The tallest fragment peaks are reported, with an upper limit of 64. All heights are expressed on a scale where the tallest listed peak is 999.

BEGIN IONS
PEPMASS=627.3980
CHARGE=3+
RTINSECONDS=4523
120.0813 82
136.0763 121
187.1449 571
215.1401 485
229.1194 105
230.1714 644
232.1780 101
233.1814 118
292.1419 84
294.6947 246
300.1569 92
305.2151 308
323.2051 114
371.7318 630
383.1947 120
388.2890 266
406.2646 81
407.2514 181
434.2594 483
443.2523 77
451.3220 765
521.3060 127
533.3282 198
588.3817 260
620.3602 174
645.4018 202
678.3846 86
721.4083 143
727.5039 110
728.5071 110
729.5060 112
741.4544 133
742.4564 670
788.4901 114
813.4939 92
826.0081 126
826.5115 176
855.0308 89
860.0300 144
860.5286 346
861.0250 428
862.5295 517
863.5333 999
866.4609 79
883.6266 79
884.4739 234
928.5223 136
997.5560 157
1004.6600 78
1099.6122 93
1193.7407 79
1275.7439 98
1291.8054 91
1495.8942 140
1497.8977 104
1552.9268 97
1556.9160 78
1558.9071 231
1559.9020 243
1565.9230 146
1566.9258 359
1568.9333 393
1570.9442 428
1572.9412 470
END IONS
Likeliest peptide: [TMTpro]-EVSTYIK[TMTpro]K[TMTpro]
How sure: firm, 99%
Modified residues: a TMTpro tag on the N-terminus, a TMTpro tag on K7 and a TMTpro tag on K8
Formula: C68[13C]21H149N13[15N]6O23
Theoretical neutral mass: 1879.1600 Da
Error: +6.4 ppm
Intensity explained: 19%
Cleavages seen: 7 of 7
Protein's organism: Mus musculus
Peak labels: 136.08 (immonium Y), 305.22 (tag ion), 406.26 (a(1)), 434.26 (b(1)), 451.32 (y(1)), 533.33 (b(2)), 620.36 (b(3)), 721.41 (b(4)), 866.46 (b(5)-H2O), 883.63 (y(2)), 884.47 (b(5)), 997.56 (b(6))

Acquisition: The sample was obtained from Mus musculus. Conditions of this sample: run type: fraction series; material: cerebellum; fraction: 20. Proteins were proteolysed with trypsin. Spectra were recorded on Orbitrap Exploris 480 using HCD fragmentation.